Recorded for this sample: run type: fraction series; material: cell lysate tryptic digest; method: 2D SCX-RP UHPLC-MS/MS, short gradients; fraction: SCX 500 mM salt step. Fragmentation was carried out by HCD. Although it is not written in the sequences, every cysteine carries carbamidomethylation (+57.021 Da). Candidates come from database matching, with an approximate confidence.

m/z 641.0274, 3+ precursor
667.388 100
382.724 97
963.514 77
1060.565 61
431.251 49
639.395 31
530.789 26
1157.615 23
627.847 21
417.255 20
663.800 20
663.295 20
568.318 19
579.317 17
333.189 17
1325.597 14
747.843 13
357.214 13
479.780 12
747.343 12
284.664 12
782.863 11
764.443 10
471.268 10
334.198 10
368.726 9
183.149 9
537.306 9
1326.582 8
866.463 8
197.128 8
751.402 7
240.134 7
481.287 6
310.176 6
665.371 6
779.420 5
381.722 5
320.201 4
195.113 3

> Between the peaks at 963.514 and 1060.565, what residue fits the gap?
gap=97.051; residue=proline (P); residue mass=97.053

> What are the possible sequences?
SVQRPVPPPPSLENIYK
Match probability: 99%

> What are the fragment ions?
- 195.113: internal PP
- 197.128: internal PV
- 284.664: b5^2
- 310.176: y2
- 334.198: b6^2
- 382.724: b7^2
- 431.251: b8^2
- 471.268: b4
- 479.780: b9^2
- 481.287: internal VQRP
- 530.789: y9^2
- 537.306: y4
- 568.318: b5
- 579.317: y10^2
- 627.847: y11^2
- 639.395: a6
- 667.388: b6
- 764.443: b7
- 866.463: y7
- 963.514: y8
- 1060.565: y9
- 1157.615: y10

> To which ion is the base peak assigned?
The identity of the m/z 667.388 peak is b6: the first 6 residues (SVQRPV), charge 1+.

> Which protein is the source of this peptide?
Uracil-DNA glycosylase (UNG, P13051), residues 168 to 184.

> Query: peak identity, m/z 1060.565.
At m/z 1060.565: y9, corresponding to the last 9 residues (PPSLENIYK), charge 1+.